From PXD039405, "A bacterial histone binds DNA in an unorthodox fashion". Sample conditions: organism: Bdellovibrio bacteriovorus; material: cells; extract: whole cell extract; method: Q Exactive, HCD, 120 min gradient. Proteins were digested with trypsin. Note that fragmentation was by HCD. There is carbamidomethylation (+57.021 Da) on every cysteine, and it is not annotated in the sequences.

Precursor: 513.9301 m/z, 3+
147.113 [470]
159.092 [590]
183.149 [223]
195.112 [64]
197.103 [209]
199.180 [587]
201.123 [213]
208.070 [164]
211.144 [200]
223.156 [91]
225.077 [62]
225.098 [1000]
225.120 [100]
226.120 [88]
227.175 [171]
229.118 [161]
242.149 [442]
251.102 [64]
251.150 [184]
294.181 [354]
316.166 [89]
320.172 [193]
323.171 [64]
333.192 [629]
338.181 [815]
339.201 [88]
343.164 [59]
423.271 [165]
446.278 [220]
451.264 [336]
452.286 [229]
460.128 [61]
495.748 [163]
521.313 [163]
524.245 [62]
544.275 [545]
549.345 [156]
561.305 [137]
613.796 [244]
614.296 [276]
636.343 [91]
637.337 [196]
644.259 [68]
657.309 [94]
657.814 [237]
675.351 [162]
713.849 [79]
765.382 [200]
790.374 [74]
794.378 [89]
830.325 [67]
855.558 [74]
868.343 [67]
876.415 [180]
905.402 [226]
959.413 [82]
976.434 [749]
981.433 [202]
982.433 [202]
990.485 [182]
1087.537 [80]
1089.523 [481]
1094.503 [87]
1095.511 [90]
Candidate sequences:
1. LLSHLADDNDLWK (confidence 99%)
Modifications: none; Chemical formula: C69H106N18O22; Explained intensity: 66%; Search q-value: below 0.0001; Measured neutral mass: 1538.768 Da; Order not fixed by the main ion series: none
Fragment matches:
147.113 [470] [y1+]
159.092 [590] [Imm-W]
183.149 [223] [?]
195.112 [64] [?]
197.103 [209] [internal SH-CO]
199.180 [587] [a2+]
201.123 [213] [internal LS]
208.070 [164] [?]
211.144 [200] [?]
223.156 [91] [internal HL-CO]
225.077 [62] [?]
225.098 [1000] [internal SH]
225.120 [100] [?]
226.120 [88] [?]
227.175 [171] [b2+]
229.118 [161] [internal DL]
242.149 [442] [?]
251.102 [64] [?]
251.150 [184] [internal HL]
294.181 [354] [?]
316.166 [89] [y2-NH3+]
320.172 [193] [?]
323.171 [64] [?]
333.192 [629] [y2+]
338.181 [815] [y5++]
339.201 [88] [?]
343.164 [59] [internal NDL]
423.271 [165] [a4+]
446.278 [220] [y3+]
451.264 [336] [b4+]
452.286 [229] [?]
460.128 [61] [internal DDND]
495.748 [163] [?]
521.313 [163] [?]
524.245 [62] [?]
544.275 [545] [y4-NH3+]
549.345 [156] [?]
561.305 [137] [y4+]
613.796 [244] [y10++]
614.296 [276] [y10++ isotope]
636.343 [91] [?]
637.337 [196] [?]
644.259 [68] [?]
657.309 [94] [y11++]
657.814 [237] [?]
675.351 [162] [y5+]
713.849 [79] [y12++]
765.382 [200] [?]
790.374 [74] [y6+]
794.378 [89] [?]
830.325 [67] [?]
855.558 [74] [?]
868.343 [67] [?]
876.415 [180] [?]
905.402 [226] [y7+]
959.413 [82] [y8-NH3+]
976.434 [749] [y8+]
981.433 [202] [?]
982.433 [202] [?]
990.485 [182] [?]
1087.537 [80] [?]
1089.523 [481] [y9+]
1094.503 [87] [b10+]
1095.511 [90] [b10+ isotope]
Probable co-eluting peptide: IQPLPPQEDGAVFK, 3+, precursor 513.61. Ions: b2+ 242.149, y2+ 294.181, b3+ 339.201, b4+ 452.286, y7+ 765.382, y9+ 990.485, y10+ 1087.537